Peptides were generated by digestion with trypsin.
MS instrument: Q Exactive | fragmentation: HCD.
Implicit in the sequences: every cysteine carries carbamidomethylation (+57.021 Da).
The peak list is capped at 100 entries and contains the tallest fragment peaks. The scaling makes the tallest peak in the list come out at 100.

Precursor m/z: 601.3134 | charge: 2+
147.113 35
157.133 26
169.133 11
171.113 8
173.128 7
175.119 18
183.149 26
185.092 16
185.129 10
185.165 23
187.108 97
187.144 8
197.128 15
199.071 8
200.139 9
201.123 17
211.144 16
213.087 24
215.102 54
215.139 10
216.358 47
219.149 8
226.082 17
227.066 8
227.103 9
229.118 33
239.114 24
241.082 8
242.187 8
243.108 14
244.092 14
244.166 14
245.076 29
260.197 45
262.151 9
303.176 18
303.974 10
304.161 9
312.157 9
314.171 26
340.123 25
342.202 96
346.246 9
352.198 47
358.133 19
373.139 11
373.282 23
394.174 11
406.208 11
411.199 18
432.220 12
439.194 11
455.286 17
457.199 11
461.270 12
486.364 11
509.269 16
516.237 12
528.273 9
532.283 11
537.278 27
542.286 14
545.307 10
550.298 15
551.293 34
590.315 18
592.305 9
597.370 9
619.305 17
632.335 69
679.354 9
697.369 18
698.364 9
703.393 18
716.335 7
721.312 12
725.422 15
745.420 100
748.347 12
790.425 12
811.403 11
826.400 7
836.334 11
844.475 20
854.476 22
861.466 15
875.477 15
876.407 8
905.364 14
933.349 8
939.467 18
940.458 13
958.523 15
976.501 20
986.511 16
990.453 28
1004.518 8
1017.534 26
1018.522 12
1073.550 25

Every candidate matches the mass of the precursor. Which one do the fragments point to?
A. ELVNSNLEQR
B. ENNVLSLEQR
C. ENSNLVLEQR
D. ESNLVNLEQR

B = ENNVLSLEQR.

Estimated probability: 99%
Labelled peaks: 175.119 -> y1+, 226.082 -> b2-H2O+, 227.066 -> b2-NH3+, 244.092 -> b2+, 303.176 -> y2+, 340.123 -> b3-H2O+, 358.133 -> b3+, 432.220 -> y3+, 439.194 -> b4-H2O+, 457.199 -> b4+, 528.273 -> y4-NH3+, 545.307 -> y4+, 592.305 -> precursor-H2O++, 632.335 -> y5+, 745.420 -> y6+, 844.475 -> y7+, 958.523 -> y8+
Probable second peptide in the scan: THLPTFNQED, charge 2, m/z 601.28; its peaks: 239.114 -> b2+, 352.198 -> b3+, 550.298 -> b5+, 697.369 -> b6+, 811.403 -> b7+, 939.467 -> b8+